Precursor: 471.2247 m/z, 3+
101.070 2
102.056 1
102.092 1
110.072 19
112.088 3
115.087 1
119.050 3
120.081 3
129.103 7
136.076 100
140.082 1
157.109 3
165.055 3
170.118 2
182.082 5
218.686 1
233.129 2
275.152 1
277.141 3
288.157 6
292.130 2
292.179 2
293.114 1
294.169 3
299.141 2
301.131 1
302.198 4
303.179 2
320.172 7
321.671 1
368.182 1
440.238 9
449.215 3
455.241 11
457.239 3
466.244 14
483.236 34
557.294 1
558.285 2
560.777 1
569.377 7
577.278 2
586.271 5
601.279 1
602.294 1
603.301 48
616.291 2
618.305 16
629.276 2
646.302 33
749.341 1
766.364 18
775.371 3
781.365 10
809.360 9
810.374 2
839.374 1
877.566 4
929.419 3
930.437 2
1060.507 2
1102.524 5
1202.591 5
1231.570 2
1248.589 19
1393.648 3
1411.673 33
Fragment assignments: 182.082 (y1 +Y), 466.244 (y3 +RQ), 603.301 (y4 +H), 766.364 (y5 +Y), 320.172 (b2 +RY), 483.236 (b3 +Y), 646.302 (b4 +Y), 809.360 (b5 +Y), 1102.524 (b7 +HR), 292.130 (y2-H2O), 293.114 (y2-NH3), 449.215 (y3-NH3), 586.271 (y4-NH3), 749.341 (y5-NH3), 629.276 (b4-NH3), 292.179 (a2), 455.241 (a3), 618.305 (a4), 781.365 (a5), 294.169 (HR internal), 301.131 (YH internal), 101.070 (Imm-Q), 110.072 (Imm-H), 112.088 (Imm-R-NH3), 136.076 (Imm-Y)
Peptide: RYYYYHRQY (0.99)
Explained intensity: 69% | Bonds covered: 7 of 8 | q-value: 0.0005 | Order not shown by the fragments: R1-Y2

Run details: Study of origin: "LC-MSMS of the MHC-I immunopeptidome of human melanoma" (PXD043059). Species: Homo sapiens. Experimental condition: extract: MHC class I immunoprecipitated peptides. No protease step here; the peptides were measured undigested. For these measurements the instrument was orbitrap.